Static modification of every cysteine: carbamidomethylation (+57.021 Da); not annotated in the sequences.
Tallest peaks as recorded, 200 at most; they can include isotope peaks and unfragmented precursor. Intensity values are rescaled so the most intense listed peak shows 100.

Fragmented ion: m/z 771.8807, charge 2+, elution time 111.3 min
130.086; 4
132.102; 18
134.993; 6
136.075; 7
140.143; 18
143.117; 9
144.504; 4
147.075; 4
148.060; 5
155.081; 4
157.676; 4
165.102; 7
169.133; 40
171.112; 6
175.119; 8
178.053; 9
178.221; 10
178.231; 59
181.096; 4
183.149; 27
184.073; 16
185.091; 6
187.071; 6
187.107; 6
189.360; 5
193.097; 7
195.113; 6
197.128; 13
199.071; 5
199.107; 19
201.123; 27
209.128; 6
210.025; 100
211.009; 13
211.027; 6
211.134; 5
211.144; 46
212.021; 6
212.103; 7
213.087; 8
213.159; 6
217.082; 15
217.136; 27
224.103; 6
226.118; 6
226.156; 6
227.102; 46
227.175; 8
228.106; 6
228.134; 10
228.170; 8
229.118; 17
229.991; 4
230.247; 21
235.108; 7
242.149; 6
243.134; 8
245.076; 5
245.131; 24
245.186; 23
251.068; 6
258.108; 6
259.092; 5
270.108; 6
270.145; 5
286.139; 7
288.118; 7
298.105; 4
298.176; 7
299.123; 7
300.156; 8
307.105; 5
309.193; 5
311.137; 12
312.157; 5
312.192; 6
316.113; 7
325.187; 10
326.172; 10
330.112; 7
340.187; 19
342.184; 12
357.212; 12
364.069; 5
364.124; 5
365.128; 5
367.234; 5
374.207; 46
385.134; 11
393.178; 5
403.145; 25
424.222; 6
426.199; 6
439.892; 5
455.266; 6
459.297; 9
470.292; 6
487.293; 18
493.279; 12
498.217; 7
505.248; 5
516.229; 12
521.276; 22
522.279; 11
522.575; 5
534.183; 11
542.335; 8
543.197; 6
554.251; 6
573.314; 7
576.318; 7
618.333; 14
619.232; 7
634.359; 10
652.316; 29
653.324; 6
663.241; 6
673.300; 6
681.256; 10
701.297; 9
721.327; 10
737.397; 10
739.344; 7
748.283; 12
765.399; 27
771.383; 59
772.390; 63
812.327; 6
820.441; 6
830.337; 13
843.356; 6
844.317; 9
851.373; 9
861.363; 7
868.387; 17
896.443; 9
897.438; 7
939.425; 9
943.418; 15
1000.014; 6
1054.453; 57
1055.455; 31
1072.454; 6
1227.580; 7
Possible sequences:
1. LMPLYFMSEADLL	fairly confident, 90%
PTMs: none
Formula: C72H111N13O20S2
Theoretical neutral mass: 1541.7510 Da
Precursor mass error: -2.7 ppm
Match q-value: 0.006
Order taken from the database: L1-M2, S8-D11
Fragment assignments: 132.102 y1, 136.075 imm. Y, 217.136 a2, 227.175 y2-H2O, 245.131 b2, 245.186 y2, 342.184 b3, 455.266 b4, 618.333 b5, 765.399 b6, 896.443 b7

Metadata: The sample under study is from Magallana hongkongensis. Method development for extracting proteins from microscopic biominerals, using the larval shells of the Hong Kong oyster. Shell proteins were extracted and analysed by bottom-up proteomics to establish a reproducible workflow. Recorded for this sample: material: larval shell; time: larva. Peptides were produced with trypsin as the protease. Fragment spectra were generated by HCD and measured on Orbitrap Fusion Lumos.